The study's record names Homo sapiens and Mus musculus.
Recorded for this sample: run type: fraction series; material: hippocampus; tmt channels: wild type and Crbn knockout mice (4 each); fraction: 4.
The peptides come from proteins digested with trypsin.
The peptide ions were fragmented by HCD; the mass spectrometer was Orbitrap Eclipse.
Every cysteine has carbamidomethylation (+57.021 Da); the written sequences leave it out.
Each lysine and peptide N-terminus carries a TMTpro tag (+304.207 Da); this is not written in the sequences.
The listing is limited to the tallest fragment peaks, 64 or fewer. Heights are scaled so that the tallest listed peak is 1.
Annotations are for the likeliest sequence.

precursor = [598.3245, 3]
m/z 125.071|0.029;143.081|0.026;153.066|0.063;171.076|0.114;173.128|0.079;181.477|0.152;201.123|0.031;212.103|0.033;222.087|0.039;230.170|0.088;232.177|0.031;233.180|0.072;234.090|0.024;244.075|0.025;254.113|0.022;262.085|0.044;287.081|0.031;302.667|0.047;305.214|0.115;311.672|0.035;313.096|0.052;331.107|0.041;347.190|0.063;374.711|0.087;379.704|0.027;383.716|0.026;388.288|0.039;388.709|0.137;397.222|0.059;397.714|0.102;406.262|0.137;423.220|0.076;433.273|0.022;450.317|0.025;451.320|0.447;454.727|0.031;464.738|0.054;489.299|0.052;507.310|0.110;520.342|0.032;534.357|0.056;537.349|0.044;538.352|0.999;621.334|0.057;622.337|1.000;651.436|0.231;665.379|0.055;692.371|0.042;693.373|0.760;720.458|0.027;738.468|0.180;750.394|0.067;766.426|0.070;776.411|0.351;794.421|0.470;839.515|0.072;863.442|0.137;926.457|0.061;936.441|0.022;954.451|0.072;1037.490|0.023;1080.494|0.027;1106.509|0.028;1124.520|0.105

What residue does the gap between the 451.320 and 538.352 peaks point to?
Here the gap is 87.032, a match for serine (S) with its residue mass of 87.032.

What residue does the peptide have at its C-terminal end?
Lysine, i.e. K.

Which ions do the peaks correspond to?
  451.32 y(1) +K
  538.35 y(2) +S
  651.44 y(3) +L
  738.47 y(4) +S
  839.52 y(5) +T
  406.26 b(1) +T
  507.31 b(2) +T
  622.34 b(3) +D
  693.37 b(4) +A
  794.42 b(5) +T
  954.45 b(6) +C
  520.34 y(2)-H2O
  720.46 y(4)-H2O
  489.30 b(2)-H2O
  776.41 b(5)-H2O
  936.44 b(6)-H2O
  1037.49 b(7)-H2O
  1124.52 b(8)-H2O
  665.38 a(4)
  766.43 a(5)
  926.46 a(6)
  173.13 internal-SL-CO
  201.12 internal-SL
  234.09 internal-TC-CO
  244.08 internal-TC-H2O
  262.09 internal-TC
  305.21 tag ion

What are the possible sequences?
TTDATCTSLSK
Assignment confidence: confident, 99%

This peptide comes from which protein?
F-box/LRR-repeat protein 20 (FBXL20, Q96IG2, Homo sapiens), residues 130 to 140 (not unique: other genes encoding it, 1).

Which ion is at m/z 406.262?
What appears at m/z 406.262 is b(1), namely the first residue (T), charge 1+.

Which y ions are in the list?
y1, y2, y3, y4 and y5.

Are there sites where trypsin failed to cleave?
No.